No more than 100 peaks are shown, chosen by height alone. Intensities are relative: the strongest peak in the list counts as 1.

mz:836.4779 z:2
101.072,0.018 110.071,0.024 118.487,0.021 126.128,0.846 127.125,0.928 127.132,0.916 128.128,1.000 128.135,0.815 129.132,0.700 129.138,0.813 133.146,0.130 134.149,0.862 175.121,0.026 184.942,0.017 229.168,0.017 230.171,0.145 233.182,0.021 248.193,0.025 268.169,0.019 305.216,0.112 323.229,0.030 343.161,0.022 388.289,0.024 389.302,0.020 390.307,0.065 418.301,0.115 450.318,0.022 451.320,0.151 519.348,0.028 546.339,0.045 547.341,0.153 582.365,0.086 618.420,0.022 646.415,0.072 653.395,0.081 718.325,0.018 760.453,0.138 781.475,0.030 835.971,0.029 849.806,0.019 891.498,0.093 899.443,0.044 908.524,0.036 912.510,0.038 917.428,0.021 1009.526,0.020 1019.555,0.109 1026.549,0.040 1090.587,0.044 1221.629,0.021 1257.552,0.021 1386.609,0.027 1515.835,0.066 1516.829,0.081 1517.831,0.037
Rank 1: [TMTpro]-LEVNMQAMK[TMTpro]
Estimated probability: 0.99
Alternatives: none
Modified residues: a TMTpro tag on the N-terminus and a TMTpro tag on K9
Formula: C60[13C]14H128N14[15N]4O20S2
Theoretical neutral mass: 1670.9345 Da
Source protein: Myosin-10 (Myh10, Q61879)
Protein's organism: Mus musculus
Residues the ladder does not order: none
Fragment assignments: y1 (451.320); y2 (582.365); y3 (653.395); y5 (912.510); y6 (1026.549); b1 (418.301); b2 (547.341); b3 (646.415); b4 (760.453); b5 (891.498); b6 (1019.555); b7 (1090.587); b8 (1221.629); y6-NH3 (1009.526); a1 (390.307); a2 (519.348); a3 (618.420); int(EVN) (343.161); Imm-Q (101.072); whole tag (305.216); tag reporter (126.128); tag reporter (127.125); tag reporter (127.132); tag reporter (128.128); tag reporter (128.135); tag reporter (129.132); tag reporter (129.138); tag reporter (133.146); tag reporter (134.149)

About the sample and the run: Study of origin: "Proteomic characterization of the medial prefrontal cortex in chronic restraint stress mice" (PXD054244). Organism: Mus musculus. Conditions of this sample: material: medial prefrontal cortex. Proteins were subjected to digestion with trypsin. The instrument used was Orbitrap Fusion Lumos.